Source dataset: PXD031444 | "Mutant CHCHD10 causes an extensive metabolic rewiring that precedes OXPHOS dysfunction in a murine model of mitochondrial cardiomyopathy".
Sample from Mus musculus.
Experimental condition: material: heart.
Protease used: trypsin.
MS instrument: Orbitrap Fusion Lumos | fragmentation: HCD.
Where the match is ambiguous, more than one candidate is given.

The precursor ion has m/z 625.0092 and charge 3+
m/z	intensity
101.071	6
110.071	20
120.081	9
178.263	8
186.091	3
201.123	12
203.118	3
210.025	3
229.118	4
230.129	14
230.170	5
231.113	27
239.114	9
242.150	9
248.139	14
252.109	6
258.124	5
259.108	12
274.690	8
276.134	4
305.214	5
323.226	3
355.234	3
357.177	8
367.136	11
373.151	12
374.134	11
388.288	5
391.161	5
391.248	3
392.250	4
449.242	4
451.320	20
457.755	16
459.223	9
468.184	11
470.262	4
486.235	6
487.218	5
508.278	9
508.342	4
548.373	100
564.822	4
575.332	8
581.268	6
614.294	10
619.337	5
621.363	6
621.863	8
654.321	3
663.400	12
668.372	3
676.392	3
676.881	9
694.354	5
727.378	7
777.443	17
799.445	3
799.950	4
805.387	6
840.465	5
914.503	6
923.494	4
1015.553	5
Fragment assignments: 101.071 (a1); 110.071 (immonium H); 120.081 (immonium F); 201.123 (int(DI-28)); 229.118 (int(DI)); 239.114 (int(TH)); 242.150 (int(IQ)); 248.139 (a2); 252.109 (int(HN)); 258.124 (b2-18); 259.108 (b2-17); 274.690 (y2^2+); 276.134 (b2); 305.214 (cleaved tag); 355.234 (int(IQL)); 357.177 (int(DIQ)); 367.136 (int(HND)); 373.151 (b3-18); 374.134 (b3-17); 391.161 (b3); 449.242 (y5-17^2+); 451.320 (y1); 457.755 (y5^2+); 468.184 (int(THND)); 470.262 (int(DIQL)); 486.235 (b4-18); 487.218 (b4-17); 508.278 (y6^2+); 548.373 (y2); 564.822 (y7^2+); 614.294 (b5-18); 619.337 (prec-17^3+); 621.363 (y8^2+); 621.863 (y8^2+ isotope); 654.321 (b11-18^2+); 663.400 (y3); 676.392 (y9-18^2+); 676.881 (y9-17^2+); 727.378 (b6-18); 777.443 (y4); 799.445 (y11^2+); 799.950 (y11^2+ isotope); 840.465 (b7-18); 914.503 (y5); 1015.553 (y6)
Peptide call: QFDIQLLTHNDPK[+304.2071] (confident)
Modifications: a TMTpro tag on K13; Calculated monoisotopic mass: 1872.0066 Da; Precursor mass error: -0.4 ppm; Share of listed intensity explained: 79%; Protein match: Glutamate--cysteine ligase regulatory subunit (Gclm, O09172); Residues: 206-218; Organism: Mus musculus; Precursor neutral mass: 1872.006 Da; Order not fixed by the main ion series: Q1-F2, I4-Q5